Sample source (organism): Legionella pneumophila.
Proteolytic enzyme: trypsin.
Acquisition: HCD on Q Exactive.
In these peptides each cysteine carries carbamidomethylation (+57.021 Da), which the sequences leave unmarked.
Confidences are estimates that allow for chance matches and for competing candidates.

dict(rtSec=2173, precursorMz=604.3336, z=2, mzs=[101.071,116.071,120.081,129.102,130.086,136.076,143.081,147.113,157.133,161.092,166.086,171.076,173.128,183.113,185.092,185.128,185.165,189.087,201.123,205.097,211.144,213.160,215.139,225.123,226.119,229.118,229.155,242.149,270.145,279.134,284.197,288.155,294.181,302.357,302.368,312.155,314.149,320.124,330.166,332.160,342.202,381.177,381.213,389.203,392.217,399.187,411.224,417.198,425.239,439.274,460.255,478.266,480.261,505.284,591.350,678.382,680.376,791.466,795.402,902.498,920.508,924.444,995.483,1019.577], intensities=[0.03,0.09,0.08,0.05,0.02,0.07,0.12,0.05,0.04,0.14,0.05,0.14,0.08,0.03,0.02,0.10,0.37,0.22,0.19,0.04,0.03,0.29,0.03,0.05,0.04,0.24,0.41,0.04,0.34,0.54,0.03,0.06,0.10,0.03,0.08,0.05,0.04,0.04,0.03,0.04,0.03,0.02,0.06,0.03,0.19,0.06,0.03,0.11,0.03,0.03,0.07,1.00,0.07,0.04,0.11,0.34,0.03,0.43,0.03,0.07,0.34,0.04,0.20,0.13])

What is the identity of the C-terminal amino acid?
K, that is, lysine.

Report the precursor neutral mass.
Neutral mass: 1206.653 Da; formula: (m/z − 1.00728) × 2.

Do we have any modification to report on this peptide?
No, there is none to report.

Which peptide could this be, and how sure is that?
1. STVELSIPSFK [secure]

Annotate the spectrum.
{"imm. F": 120.081, "y1-H2O": 129.102, "y1-NH3": 130.086, "y1": 147.113, "a2": 161.092, "b2-H2O": 171.076, "internal TV-CO": 173.128, "internal TV-H2O": 183.113, "internal PS": 185.092, "b2": 189.087, "internal TV": 201.123, "internal IP": 211.144, "internal VE": 229.118, "b3-H2O": 270.145, "b3": 288.155, "y2": 294.181, "internal TVE-H2O": 312.155, "internal PSF-H2O": 314.149, "internal TVE": 330.166, "internal PSF": 332.160, "internal VEL": 342.202, "y3": 381.213, "a4": 389.203, "b4-H2O": 399.187, "b4": 417.198, "y4-H2O": 460.255, "y4": 478.266, "y5": 591.350, "y6": 678.382, "y7": 791.466, "y8-H2O": 902.498, "y8": 920.508, "y9": 1019.577}

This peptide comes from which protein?
DUF945 domain-containing protein (JBK99_07375, A0A4V4P5E0), residues 162 to 172; the same sequence is also encoded elsewhere (other genes: 5).